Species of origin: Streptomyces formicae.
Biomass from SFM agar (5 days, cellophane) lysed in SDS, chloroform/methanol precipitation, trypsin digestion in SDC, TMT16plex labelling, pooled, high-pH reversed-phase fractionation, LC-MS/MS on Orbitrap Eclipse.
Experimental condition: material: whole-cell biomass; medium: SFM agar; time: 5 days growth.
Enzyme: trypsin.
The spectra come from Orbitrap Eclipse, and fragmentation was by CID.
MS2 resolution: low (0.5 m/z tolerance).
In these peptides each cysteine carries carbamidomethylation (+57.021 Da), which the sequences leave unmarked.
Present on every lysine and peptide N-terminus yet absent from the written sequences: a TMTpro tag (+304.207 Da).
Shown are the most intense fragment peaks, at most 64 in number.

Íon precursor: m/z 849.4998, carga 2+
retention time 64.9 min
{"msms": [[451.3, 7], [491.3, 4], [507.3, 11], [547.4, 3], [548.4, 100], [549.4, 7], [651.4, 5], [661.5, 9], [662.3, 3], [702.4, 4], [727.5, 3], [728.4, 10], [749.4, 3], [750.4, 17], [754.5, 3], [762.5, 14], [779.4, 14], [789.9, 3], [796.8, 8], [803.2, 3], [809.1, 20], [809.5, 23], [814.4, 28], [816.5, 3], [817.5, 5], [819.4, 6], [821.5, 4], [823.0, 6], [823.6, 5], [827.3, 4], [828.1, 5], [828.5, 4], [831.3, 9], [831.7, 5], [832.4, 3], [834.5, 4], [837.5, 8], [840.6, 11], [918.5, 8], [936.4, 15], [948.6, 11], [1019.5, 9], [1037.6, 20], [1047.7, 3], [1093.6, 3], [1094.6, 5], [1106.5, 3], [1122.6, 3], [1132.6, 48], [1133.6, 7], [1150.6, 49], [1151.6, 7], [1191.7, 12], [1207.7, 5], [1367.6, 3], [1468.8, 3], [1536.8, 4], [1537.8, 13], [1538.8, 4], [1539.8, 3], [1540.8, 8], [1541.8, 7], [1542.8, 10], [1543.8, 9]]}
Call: SDGSVSVTIPK, almost certain
Modified residues: only the fixed ones
Molecular formula: C62[13C]14H130N14[15N]4O24
Calculated mass: 1696.9856 Da
Precursor mass error: -0.4 ppm
Intensity explained: 62%
Cleavages seen: 8 of 10
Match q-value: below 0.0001
From protein: Putative secreted protein (KY5_2989, A0A291Q938)
Location: 605-615
Organism: Streptomyces formicae
Neutral mass: 1696.985 Da
Order taken from the database: S1-D2, G3-S4
Labelled peaks:
- 451.3: y1
- 507.3: b2
- 548.4: y2
- 549.4: y2+i
- 651.4: b4
- 661.5: y3
- 662.3: y3+i
- 750.4: b5
- 762.5: y4
- 809.5: a6
- 819.4: b6-H2O
- 837.5: b6
- 840.6: parent-H2O²⁺
- 918.5: b7-H2O
- 936.4: b7
- 948.6: y6
- 1019.5: b8-H2O
- 1037.6: b8
- 1047.7: y7
- 1122.6: a9
- 1132.6: b9-H2O
- 1150.6: b9
- 1151.6: b9+i
- 1191.7: y9